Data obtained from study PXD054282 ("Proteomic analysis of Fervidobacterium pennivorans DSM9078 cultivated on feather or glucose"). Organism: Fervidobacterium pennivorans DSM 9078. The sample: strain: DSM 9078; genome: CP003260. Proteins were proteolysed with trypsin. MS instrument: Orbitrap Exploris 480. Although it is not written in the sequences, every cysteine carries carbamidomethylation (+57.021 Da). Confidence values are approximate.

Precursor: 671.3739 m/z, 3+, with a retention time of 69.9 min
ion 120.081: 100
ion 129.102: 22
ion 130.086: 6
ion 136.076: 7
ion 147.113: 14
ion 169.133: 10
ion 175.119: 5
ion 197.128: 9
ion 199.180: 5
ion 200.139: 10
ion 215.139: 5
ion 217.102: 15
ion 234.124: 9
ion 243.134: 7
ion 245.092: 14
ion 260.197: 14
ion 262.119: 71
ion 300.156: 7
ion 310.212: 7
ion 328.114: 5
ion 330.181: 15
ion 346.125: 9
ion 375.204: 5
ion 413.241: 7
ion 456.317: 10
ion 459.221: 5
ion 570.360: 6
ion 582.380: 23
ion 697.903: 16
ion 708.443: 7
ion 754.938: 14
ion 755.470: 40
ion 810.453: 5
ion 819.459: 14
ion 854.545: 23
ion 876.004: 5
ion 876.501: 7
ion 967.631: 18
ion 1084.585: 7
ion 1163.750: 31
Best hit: FNIESEEPVLVGKNPVIK
Match confidence: high
Modifications: none | Chemical formula: C92H150N22O28 | Calculated mass: 2011.0990 Da | Mass error: +0.4 ppm | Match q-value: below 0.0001 | Source protein: Uncharacterized protein (Ferpe_0376, H9UAH3) | Location: 288-305 | Neutral mass: 2011.100 Da | Residues whose order the peaks leave open: F1-N2, S5-E7, P8-V9, G12-K13, P15-V16
Fragment assignments:
ion 120.081: 100 "imm(F)"
ion 129.102: 22 "y1-H2O"
ion 130.086: 6 "y1-NH3"
ion 136.076: 7 "?"
ion 147.113: 14 "y1"
ion 169.133: 10 "int(PV-CO)"
ion 175.119: 5 "?"
ion 197.128: 9 "int(PV)"
ion 199.180: 5 "?"
ion 200.139: 10 "?"
ion 215.139: 5 "int(IE-CO)"
ion 217.102: 15 "?"
ion 234.124: 9 "a2"
ion 243.134: 7 "int(IE)"
ion 245.092: 14 "b2-NH3"
ion 260.197: 14 "y2"
ion 262.119: 71 "b2"
ion 300.156: 7 "?"
ion 310.212: 7 "int(PVL)"
ion 328.114: 5 "int(ESE-H2O)"
ion 330.181: 15 "?"
ion 346.125: 9 "int(ESE)"
ion 375.204: 5 "b3"
ion 413.241: 7 "?"
ion 456.317: 10 "y4"
ion 459.221: 5 "?"
ion 570.360: 6 "y5"
ion 582.380: 23 "y11²⁺"
ion 697.903: 16 "?"
ion 708.443: 7 "?"
ion 754.938: 14 "y14²⁺"
ion 755.470: 40 "y7"
ion 810.453: 5 "y15-H2O²⁺"
ion 819.459: 14 "y15²⁺"
ion 854.545: 23 "y8"
ion 876.004: 5 "y16²⁺"
ion 876.501: 7 "y16²⁺ iso1"
ion 967.631: 18 "y9"
ion 1084.585: 7 "?"
ion 1163.750: 31 "y11"